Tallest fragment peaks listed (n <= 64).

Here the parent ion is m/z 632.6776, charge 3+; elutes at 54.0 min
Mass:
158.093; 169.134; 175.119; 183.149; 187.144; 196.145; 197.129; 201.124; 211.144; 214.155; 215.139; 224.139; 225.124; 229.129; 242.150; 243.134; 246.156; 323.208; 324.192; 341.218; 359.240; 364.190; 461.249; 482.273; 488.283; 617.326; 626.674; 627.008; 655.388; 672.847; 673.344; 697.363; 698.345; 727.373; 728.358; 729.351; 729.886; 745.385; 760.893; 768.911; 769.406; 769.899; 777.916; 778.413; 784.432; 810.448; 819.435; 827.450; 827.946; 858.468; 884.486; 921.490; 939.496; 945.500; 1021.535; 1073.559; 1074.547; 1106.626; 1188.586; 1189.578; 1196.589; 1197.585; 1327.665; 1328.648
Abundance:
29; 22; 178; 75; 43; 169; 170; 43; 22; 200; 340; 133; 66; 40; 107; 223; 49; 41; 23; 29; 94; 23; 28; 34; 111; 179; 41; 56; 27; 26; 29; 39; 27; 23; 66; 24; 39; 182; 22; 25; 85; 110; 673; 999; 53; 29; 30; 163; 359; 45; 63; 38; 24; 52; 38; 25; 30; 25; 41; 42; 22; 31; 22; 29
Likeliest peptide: QLVPIRDQ[+0.9840]SLQEELAR
Conf.: 0.99
Not ruled out: -
Modifications: deamidation on Q8
Formula: C81H138N24O28
Theoretical neutral mass: 1895.0112 Da
Precursor mass error: -0.1 ppm
Intensity explained: 74%
Cleavages seen: 15 of 15
Source protein: Alpha-actinin-2 (ACTN2, P35609)
Annotated peaks: 158.093 is y(1)-NH3, 169.134 is int. VP-CO, 175.119 is y(1), 183.149 is int. PI-CO, 197.129 is int. VP, 201.124 is int. SL, 211.144 is int. PI, 214.155 is a(2), 215.139 is int. EL-CO, 224.139 is b(2)-H2O, 225.124 is b(2)-NH3, 229.129 is y(2)-NH3, 242.150 is b(2), 243.134 is int. EL, 246.156 is y(2), 323.208 is b(3)-H2O, 324.192 is b(3)-NH3, 341.218 is b(3), 359.240 is y(3), 364.190 is y(6)-H2O^2, 482.273 is int. PIRD, 488.283 is y(4), 617.326 is y(5), 626.674 is precursor-H2O^3, 627.008 is precursor-NH3^3, 673.344 is y(11)^2, 698.345 is int. PIRDQ[+0.9840]S, 727.373 is y(6)-H2O, 728.358 is y(6)-NH3, 729.886 is y(12)^2, 745.385 is y(6), 769.899 is y(13)-NH3^2, 778.413 is y(13)^2, 819.435 is y(14)-NH3^2, 827.946 is y(14)^2, 858.468 is y(7), 884.486 is y(15)^2, 945.500 is y(8), 1021.535 is b(9)-NH3, 1074.547 is y(9), 1189.578 is y(10), 1327.665 is y(11)-H2O, 1328.648 is y(11)-NH3

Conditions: This sample is of Homo sapiens origin. Sample conditions: clinical group: histologically normal; time: fetal; material: heart; extract: SDS-PAGE gel protein fractionation; method: gel fractionation, LTQ Orbitrap Velos; fraction: 09. Protease for the digest: trypsin. The method of fragmentation was HCD.